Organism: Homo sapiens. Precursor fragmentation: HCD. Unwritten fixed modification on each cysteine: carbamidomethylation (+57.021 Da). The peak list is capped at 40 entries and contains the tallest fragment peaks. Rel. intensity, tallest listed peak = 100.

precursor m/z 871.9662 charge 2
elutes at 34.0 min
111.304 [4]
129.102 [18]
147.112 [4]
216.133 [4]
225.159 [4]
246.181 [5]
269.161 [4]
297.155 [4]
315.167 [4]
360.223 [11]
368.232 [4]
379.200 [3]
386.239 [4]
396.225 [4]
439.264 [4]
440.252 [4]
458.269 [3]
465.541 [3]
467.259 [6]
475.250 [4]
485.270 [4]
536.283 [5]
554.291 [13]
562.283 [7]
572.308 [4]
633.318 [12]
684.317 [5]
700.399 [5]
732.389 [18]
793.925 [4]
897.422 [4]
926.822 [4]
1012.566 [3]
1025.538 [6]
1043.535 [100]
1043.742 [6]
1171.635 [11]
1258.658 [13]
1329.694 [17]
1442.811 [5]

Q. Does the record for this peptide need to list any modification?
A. Negative.

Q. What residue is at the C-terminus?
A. Lysine, K.

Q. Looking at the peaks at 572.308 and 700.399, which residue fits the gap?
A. The separation is 128.091, consistent with lysine (K) at residue mass 128.095.

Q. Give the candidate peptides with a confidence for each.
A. GVGSLASKPVDVASDNVK, 99%

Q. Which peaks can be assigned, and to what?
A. 1043.535 y10+, 129.102 a2+, 732.389 y7+, 1329.694 y13+, 554.291 b7-H2O+, 1258.658 y12+, 633.318 y6+, 1171.635 y11+, 360.223 y3+, 562.283 y5+, 467.259 b6-H2O+, 700.399 b8+, 246.181 y2+, 147.112 y1+, 396.225 b5-H2O+, 440.252 b10-NH3++, 216.133 internal-SK, 793.925 y16++, 475.250 y4+, 572.308 b7+, 485.270 b6+

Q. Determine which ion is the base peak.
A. Assignment for m/z 1043.535: y10+, i.e. the last 10 residues (PVDVASDNVK), charge 1+.

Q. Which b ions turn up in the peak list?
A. b6, b7 and b8.